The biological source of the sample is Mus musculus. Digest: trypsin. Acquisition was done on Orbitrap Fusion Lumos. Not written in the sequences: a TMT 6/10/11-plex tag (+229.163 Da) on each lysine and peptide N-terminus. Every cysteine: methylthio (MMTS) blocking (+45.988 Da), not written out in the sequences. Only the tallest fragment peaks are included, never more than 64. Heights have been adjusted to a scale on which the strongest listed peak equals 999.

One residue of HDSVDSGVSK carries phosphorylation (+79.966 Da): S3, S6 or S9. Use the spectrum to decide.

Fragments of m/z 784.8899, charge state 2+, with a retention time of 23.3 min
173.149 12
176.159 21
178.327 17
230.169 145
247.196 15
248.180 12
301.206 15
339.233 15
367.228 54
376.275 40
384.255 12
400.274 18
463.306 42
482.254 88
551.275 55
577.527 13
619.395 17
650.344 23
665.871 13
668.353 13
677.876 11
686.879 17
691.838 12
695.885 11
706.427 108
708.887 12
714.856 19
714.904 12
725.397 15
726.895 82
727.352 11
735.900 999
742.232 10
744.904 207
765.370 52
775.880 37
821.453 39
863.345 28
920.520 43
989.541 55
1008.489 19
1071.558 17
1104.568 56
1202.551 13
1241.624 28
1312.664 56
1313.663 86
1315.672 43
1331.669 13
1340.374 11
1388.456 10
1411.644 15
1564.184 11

Agreement with y5 at 706.427, y6 at 821.453 and y7 at 920.520 is found for S3 but not for S6. Looking at y2 at 463.306, y5 at 706.427 and y7 at 920.520, the match is with S3, not with S9. Modified at S3: HDS[Phospho]VDSGVSK.

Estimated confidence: 0.99
Fragment assignments: y1 +K = 376.275, y2 +S = 463.306, y4 +GV = 619.395, y5 +S = 706.427, y6 +D = 821.453, y7 +V = 920.520, y9 +DS[Phospho] = 1202.551, b1 +H = 367.228, b2 +D = 482.254, b5 +S[Phospho]VD = 863.345, y8-H3PO4 = 989.541, y9-H3PO4 = 1104.568, b3-H3PO4 = 551.275, b4-H3PO4 = 650.344, b5-H3PO4 = 765.370, b8-H3PO4 = 1008.489, a1 = 339.233, precursor-H3PO4^2+ = 735.900, precursor-H2O^2+ = 775.880, intact tag = 230.169